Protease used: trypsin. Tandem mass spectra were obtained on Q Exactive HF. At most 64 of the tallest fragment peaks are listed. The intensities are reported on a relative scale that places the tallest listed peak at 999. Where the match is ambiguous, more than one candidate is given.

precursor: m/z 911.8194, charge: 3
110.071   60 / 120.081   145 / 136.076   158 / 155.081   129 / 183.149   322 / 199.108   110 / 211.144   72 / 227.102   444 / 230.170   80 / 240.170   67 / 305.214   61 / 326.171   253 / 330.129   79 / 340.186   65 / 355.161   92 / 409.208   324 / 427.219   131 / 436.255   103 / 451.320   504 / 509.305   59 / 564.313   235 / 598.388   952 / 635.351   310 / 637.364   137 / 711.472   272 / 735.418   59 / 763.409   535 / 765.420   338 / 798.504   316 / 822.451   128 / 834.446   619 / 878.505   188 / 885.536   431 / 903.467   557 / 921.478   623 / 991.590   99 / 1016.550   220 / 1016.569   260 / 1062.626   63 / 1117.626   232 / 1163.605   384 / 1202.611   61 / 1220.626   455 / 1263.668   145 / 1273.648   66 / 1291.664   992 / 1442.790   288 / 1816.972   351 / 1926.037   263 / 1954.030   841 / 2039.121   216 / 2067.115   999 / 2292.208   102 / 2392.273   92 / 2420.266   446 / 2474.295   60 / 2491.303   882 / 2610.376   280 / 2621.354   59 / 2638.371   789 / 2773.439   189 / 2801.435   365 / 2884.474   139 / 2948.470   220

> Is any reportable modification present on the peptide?
Yes, it has a TMTpro tag on the N-terminus and a TMTpro tag on K20.

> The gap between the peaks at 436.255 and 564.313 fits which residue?
Observed 128.058, residue mass 128.059, matched to glutamine (Q).

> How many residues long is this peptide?
20 residues long.

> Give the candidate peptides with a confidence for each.
(+304.21)-MQAQASIEGAPEVTMSSLFK(+304.21)
P(correct): 99%

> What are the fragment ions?
451.320 -> y1; 598.388 -> y2; 711.472 -> y3; 798.504 -> y4; 885.536 -> y5; 1016.569 -> y6; 1117.626 -> y7; 1442.790 -> y10; 436.255 -> b1; 564.313 -> b2; 635.351 -> b3; 763.409 -> b4; 834.446 -> b5; 921.478 -> b6; 1163.605 -> b8; 1220.626 -> b9; 1291.664 -> b10; 1954.030 -> y16-NH3; 903.467 -> b6-H2O; 1016.550 -> b7-H2O; 1202.611 -> b9-H2O; 1273.648 -> b10-H2O; 735.418 -> a4; 1263.668 -> a10; 199.108 -> PE-CO internal; 227.102 -> PE internal; 326.171 -> PEV internal; 355.161 -> EGAP internal; 427.219 -> PEVT internal; 120.081 -> Imm-F; 305.214 -> whole tag

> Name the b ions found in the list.
b1, b2, b3, b4, b5, b6, b8, b9 and b10.